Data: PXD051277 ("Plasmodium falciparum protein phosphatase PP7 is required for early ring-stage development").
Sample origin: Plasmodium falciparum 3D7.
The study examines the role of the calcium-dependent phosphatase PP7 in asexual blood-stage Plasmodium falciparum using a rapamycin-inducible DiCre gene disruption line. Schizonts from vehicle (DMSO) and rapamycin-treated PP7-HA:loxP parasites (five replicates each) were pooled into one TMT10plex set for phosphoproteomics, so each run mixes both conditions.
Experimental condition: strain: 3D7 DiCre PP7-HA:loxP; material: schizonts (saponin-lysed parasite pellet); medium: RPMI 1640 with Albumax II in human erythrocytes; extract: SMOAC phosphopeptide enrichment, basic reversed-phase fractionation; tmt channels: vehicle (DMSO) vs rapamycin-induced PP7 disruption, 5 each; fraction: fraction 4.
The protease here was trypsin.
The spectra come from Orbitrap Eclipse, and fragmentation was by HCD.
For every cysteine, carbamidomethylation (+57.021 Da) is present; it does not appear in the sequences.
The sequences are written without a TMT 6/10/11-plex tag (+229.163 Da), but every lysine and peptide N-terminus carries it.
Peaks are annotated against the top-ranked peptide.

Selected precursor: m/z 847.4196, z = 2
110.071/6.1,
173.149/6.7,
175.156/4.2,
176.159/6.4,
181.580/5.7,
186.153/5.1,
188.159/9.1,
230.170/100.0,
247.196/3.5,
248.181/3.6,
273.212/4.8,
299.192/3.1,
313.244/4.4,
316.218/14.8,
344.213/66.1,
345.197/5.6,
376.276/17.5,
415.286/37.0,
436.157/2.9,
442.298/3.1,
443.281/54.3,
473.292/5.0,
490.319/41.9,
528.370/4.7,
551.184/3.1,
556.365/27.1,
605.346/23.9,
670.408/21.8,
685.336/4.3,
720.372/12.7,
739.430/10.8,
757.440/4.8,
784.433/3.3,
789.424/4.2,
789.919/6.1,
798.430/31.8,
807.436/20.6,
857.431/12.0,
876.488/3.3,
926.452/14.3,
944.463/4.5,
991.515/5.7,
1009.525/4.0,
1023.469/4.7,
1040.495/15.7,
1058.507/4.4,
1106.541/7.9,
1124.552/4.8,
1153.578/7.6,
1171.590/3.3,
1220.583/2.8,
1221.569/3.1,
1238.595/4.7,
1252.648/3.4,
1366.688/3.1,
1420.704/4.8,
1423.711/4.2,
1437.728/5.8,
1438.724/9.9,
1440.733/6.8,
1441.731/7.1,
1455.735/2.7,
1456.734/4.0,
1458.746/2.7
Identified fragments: y_1 (376.276); y_2 (490.319); y_3 (605.346); y_4 (720.372); y_5 (857.431); b_1 (344.213); b_2 (443.281); b_3 (556.365); b_4 (670.408); y_2-NH3 (473.292); y_6-H3PO4 (926.452); y_7-H3PO4 (1040.495); y_8-H3PO4 (1153.578); y_9-H3PO4 (1252.648); b_5-H3PO4 (739.430); b_6-H3PO4 (876.488); b_7-H3PO4 (991.515); b_8-H3PO4 (1106.541); b_9-H3PO4 (1220.583); a_1 (316.218); a_2 (415.286); a_3 (528.370); precursor-H3PO4++ (798.430); Imm-H (110.071); cleaved tag (230.170)
Possible identities: {"NVINS[Phospho]HDDNK": "99%"}
Mods: phosphorylation on S5
Molecular formula: C62[13C]8H115N18[15N]2O26P
Explained intensity: 73%
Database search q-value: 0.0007
Taxon: Plasmodium falciparum